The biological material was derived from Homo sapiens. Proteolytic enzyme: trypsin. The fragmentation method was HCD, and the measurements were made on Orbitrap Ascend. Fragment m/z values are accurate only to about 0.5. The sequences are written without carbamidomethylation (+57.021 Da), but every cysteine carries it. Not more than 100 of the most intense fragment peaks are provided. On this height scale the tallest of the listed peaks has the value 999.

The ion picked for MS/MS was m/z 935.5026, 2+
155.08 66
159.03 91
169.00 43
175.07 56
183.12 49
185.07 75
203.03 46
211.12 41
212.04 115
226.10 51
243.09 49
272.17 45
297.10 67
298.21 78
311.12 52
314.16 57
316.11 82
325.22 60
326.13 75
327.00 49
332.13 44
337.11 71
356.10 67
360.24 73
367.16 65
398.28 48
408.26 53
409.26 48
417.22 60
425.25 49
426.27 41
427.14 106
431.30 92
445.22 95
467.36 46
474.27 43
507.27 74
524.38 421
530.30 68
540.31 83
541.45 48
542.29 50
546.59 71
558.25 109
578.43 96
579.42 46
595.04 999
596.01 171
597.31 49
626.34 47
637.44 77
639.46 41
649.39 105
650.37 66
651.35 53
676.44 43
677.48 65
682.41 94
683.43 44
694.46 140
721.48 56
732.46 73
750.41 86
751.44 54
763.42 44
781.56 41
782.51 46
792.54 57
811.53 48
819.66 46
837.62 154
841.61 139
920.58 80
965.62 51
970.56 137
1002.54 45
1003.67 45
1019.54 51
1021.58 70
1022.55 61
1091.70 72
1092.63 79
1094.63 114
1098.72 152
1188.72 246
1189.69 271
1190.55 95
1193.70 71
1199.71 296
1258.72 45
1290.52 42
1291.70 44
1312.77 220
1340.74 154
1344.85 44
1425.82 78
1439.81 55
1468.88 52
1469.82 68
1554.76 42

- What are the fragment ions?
  314.16 is y2+; 524.38 is y4+; 637.44 is y5+; 694.46 is y6+; 841.61 is y7+; 970.56 is y8+; 1098.72 is y9+; 1199.71 is y10+; 1312.77 is y11+; 316.11 is b3+; 445.22 is b4+; 558.25 is b5+; 297.10 is y2-NH3+; 507.27 is y4-NH3+; 676.44 is y6-H2O+; 677.48 is y6-NH3+; 298.21 is b3-H2O+; 540.31 is b5-H2O+; 175.07 is a2+; 417.22 is a4+; 530.30 is a5+; 427.14 is b4-H2O+ or y3+

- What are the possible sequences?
  MALELLTQEFGIPIER[Label:13C(6)15N(4)] (99%)

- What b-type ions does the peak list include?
  b3, b4 and b5.

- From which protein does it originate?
  Alanine--tRNA ligase, cytoplasmic (AARS1, P49588), residues 117 to 132.

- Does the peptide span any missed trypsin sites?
  No.